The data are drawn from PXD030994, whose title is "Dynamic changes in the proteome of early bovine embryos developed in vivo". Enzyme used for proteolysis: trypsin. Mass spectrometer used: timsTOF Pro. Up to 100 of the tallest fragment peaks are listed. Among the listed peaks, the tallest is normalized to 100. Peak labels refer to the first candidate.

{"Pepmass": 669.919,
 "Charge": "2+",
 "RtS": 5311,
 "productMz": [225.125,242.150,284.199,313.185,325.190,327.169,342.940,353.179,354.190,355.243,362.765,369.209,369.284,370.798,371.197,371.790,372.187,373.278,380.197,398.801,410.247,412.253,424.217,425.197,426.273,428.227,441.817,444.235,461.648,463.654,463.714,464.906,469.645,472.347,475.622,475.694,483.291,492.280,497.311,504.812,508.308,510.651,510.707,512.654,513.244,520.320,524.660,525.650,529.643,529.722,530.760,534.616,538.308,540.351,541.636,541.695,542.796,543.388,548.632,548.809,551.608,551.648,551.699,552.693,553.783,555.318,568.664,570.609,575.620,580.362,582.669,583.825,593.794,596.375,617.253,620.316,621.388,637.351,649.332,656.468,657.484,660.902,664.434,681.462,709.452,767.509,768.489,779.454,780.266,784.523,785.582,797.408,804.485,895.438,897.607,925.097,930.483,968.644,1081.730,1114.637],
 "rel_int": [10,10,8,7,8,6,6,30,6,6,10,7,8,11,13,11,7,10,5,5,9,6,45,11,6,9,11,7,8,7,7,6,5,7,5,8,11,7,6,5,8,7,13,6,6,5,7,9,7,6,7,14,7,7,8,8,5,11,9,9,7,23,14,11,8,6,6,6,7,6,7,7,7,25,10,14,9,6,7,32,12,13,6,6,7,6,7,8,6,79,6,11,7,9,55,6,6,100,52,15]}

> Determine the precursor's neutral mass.
1337.823 Da, obtained as 2 × (m/z − 1.00728).

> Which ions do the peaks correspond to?
373.28 is y3 +LLK | 472.35 is y4 +V | 543.39 is y5 +A | 656.47 is y6 +L | 784.52 is y7 +Q | 897.61 is y8 +L | 968.64 is y9 +A | 1081.73 is y10 +L | 371.20 is b3 +EQL | 555.32 is b5 +AL | 767.51 is y7-NH3 | 353.18 is b3-H2O | 424.22 is b4-H2O | 425.20 is b4-NH3 | 313.19 is int(QLA) | 412.25 is int(QLAV) | 426.27 is int(QLAL)

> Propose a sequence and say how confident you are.
EQLALQLAVLLK (0.99)

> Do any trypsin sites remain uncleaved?
No site was missed.